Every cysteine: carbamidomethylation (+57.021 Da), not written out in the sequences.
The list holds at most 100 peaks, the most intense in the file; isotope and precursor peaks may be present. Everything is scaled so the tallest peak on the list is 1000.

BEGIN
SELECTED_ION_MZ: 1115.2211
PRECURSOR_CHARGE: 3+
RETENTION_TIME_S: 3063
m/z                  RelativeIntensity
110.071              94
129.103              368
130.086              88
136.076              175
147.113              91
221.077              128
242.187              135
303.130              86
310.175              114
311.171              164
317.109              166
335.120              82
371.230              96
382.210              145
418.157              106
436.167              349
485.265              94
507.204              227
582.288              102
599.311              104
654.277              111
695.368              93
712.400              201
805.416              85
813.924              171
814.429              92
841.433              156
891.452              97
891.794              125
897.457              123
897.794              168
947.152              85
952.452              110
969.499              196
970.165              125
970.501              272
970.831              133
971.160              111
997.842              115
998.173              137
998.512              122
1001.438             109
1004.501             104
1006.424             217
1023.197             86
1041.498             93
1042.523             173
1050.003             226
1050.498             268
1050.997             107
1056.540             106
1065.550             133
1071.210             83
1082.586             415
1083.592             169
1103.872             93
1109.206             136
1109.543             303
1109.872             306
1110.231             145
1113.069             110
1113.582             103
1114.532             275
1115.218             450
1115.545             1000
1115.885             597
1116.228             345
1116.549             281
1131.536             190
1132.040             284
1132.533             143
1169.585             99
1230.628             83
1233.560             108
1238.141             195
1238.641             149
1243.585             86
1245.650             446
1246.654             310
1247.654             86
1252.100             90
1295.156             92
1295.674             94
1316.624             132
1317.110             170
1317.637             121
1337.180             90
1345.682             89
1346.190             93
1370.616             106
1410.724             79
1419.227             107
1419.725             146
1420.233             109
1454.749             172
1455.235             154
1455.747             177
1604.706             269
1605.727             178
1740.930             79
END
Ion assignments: y2 (221.077), y4 (335.120), y5 (436.167), y6 (507.204), y7 (654.277), y10 (1006.424), y12 (1233.560), y13 (1370.616), y15 (1604.706), y20++ (1050.003), y21++ (1131.536), y23++ (1252.100), y24++ (1316.624), b2 (242.187), b3 (371.230), b4 (485.265), b5 (599.311), b6 (712.400), b7 (841.433), b8 (969.499), b9 (1082.586), b10 (1245.650), b14++ (813.924), b19++ (1113.069), b21++ (1238.141), b22++ (1295.156), b23++ (1345.682), b24++ (1419.227), b25++ (1454.749), y4-H2O (317.109), y5-H2O (418.157), y20-NH3++ (1041.498), y23-NH3++ (1243.585), b5-NH3 (582.288), b6-NH3 (695.368), b9-NH3 (1065.550), b14-NH3++ (805.416), b23-NH3++ (1337.180), b24-NH3++ (1410.724), precursor-H2O+++ (1109.206), precursor-NH3+++ (1109.543), precursor+++ (1115.218), TGGS internal (303.130), PVN internal (311.171), PVNA internal (382.210), imm. H (110.071), imm. Y (136.076), b14++ isotope (814.429), y20++ isotope (1050.498), y20++ 2nd isotope (1050.997), b9 isotope (1083.592), precursor-NH3+++ isotope (1109.872), precursor+++ isotope (1115.545), precursor+++ 2nd isotope (1115.885), precursor+++ 3rd isotope (1116.228), y21++ isotope (1132.040), y21++ 2nd isotope (1132.533), b21++ isotope (1238.641), b10 isotope (1246.654), b10 2nd isotope (1247.654), b23++ isotope (1346.190), b24++ isotope (1419.725), b24++ 2nd isotope (1420.233)
Sequences that fit:
#1 LKENNIEQIYPVNAISFHNIHNTFATGGSD (0.99)
Mods: none | Calculated mass: 3342.6269 Da | Error: +4.3 ppm | Explained intensity: 70% | Cleavages seen: 22 of 29 | Species: Homo sapiens | Residues the ladder does not order: L1-K2, P11-A14, S16-F17, S29-D30

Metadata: Source organism: Homo sapiens. Frag. method: HCD.